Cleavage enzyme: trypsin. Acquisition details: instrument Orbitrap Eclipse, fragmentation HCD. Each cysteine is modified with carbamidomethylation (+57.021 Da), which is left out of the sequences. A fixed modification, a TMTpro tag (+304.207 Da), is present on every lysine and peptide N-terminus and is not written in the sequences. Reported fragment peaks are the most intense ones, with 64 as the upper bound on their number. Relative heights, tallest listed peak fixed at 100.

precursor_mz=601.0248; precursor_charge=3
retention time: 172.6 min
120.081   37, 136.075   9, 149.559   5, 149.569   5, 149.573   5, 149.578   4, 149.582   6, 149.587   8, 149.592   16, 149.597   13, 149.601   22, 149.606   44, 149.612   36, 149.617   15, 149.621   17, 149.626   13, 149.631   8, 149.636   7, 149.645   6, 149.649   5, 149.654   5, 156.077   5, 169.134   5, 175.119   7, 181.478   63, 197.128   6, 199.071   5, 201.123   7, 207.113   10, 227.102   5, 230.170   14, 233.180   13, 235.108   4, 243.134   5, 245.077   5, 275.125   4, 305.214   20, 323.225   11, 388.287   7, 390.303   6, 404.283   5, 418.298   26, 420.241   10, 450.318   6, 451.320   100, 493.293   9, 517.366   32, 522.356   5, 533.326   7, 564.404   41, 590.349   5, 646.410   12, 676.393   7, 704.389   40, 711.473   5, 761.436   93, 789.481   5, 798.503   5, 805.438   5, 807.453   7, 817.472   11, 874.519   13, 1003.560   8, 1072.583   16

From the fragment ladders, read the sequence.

Since the precursor at m/z 601.0248 has charge 3+, its neutral mass is 1800.053 Da.

y ladder (C-terminus first), start = water + proton (19.018):
y1 451.320: +432.302 = K(+304.21)
y2 564.404: +113.084 = L/I
y3 711.473: +147.069 = F
y4 798.503: +87.030 = S
End of the y ladder to MH+: 1002.56 = a gap that this step does not resolve

b ions in order from the N-terminus, measured from a proton (1.007):
b1 418.298: +417.291 = L/I with the terminal +304.21
b2 517.366: +99.068 = V
b3 646.410: +129.044 = E
b4 761.436: +115.026 = D
b5 874.519: +113.083 = L/I
b6 1003.560: +129.041 = E

Sequence matched: LVEDLESFLK (theoretical mass 1800.053 Da). Note that the steps do not separate L from I.

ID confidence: secure
What each peak is: imm F 120.081, int. SF-CO 207.113, int. SF 235.108, int. LE 243.134, int. ED 245.077, intact tag 305.214, a1 390.303, b1 418.298, y1 451.320, b2 517.366, y2 564.404, b3 646.410, y3 711.473, b4 761.436, y4 798.503, b5 874.519, b6 1003.560, b7-H2O 1072.583